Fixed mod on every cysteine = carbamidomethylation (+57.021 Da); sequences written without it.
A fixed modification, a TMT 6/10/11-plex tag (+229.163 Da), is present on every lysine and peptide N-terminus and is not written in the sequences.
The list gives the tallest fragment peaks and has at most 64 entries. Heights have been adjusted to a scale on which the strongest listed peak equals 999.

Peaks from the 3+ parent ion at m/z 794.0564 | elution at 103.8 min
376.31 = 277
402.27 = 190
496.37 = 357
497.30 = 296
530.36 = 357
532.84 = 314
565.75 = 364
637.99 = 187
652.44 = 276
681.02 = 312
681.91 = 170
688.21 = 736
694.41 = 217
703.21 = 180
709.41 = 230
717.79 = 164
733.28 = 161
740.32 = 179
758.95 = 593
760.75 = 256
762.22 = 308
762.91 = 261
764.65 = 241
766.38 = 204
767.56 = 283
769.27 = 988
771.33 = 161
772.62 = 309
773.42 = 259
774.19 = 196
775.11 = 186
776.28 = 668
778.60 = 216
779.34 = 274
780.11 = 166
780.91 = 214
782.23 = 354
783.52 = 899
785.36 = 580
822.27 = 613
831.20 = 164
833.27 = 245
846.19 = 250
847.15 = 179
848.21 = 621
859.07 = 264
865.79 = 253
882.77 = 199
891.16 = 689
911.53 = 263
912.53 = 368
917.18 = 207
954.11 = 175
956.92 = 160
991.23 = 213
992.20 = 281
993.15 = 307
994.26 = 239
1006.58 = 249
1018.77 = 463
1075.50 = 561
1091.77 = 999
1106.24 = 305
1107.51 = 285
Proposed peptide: GSDDELFLGGSNQDSVQGLGR
Confidence in the match: 0.90
Competing matches: none close
PTMs: only the fixed ones; Molecular formula: C96[13C]4H159N28[15N]O38; Theoretical neutral mass: 2379.1505 Da; Precursor error: -1.3 ppm; Matched intensity: 12%; Bond coverage: 6 of 20; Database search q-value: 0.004; Taxon: Homo sapiens; Precursor neutral mass: 2379.147 Da; Order not shown by the fragments: G1-E5, G9-Q13, D14-G18, L19-R21
Peaks accounted for:
831.20  y8
637.99  y13²⁺
694.41  y14²⁺
767.56  y15²⁺
733.28  b5
846.19  b6
993.15  b7
1106.24  b8
1018.77  b18²⁺
994.26  b7 M+1

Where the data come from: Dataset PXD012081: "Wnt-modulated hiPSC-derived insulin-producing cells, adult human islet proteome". The sample was obtained from Homo sapiens. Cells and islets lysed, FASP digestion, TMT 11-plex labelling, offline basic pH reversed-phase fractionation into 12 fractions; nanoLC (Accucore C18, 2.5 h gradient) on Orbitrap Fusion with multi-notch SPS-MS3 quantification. Sample conditions: run type: fraction series; material: hiPSC-derived pancreatic endocrine cells and adult pancreatic islets (mixed in TMT pool); extract: basic pH reversed-phase peptide fraction. Proteins were subjected to digestion with trypsin. Spectra were acquired by CID fragmentation; the instrument was Orbitrap Fusion. MS2 resolution: low (0.5 m/z tolerance).